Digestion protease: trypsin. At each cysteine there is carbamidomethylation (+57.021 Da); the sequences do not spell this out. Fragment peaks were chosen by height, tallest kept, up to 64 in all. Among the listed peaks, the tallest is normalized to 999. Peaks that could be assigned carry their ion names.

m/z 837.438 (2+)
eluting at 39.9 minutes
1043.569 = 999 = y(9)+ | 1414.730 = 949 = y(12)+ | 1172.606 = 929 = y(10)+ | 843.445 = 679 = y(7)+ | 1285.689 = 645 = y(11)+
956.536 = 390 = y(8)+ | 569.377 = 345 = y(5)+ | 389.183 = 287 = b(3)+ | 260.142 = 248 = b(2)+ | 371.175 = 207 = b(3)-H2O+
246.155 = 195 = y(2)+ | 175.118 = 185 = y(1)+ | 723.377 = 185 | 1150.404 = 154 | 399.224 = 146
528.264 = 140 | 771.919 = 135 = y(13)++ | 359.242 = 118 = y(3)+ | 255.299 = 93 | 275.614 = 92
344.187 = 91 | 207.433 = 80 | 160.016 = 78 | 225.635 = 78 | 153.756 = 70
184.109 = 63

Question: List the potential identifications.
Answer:
1) MKELESLCNPIIAR	99%